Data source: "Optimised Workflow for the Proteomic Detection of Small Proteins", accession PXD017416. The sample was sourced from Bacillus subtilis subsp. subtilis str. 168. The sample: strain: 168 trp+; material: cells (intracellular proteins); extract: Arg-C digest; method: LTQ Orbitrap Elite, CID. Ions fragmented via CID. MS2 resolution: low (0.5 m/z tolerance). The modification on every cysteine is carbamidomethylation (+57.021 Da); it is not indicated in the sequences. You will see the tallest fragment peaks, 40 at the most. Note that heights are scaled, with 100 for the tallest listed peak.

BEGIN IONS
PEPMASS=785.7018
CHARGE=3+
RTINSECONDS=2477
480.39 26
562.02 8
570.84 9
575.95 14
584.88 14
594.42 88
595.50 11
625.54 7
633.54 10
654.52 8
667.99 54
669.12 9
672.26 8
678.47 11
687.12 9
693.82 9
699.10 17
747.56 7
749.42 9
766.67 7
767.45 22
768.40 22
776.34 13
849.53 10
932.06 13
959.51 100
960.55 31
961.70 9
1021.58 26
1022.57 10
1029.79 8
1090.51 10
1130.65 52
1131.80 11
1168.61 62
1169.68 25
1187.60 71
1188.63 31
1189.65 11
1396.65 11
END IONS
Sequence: AKGSALGSDAYFPMPDTVEEAAK
Certainty: 0.90
Molecular formula: C103H159N25O36S; Mass error: -11.2 ppm; Share of listed intensity explained: 71%; Backbone bonds with an ion: 6 of 22; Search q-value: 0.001; Protein match: Bifunctional purine biosynthesis protein PurH (purH, P12048); Residues: 451-473
Interpreted peaks: y9^2 at 480.39, b12-H2O^2 at 575.95, b12^2 at 584.88, y11^2 at 594.42, b13^2 at 633.54, b8-H2O at 654.52, y12^2 at 667.99, b8 at 672.26, b14^2 at 699.10, y13^2 at 749.42, y9 at 959.51, y9 isotope at 960.55, b11 at 1021.58, b11 isotope at 1022.57, y10 at 1090.51, b12 at 1168.61, b12 isotope at 1169.68, y11 at 1187.60, y11 isotope at 1188.63, b14 at 1396.65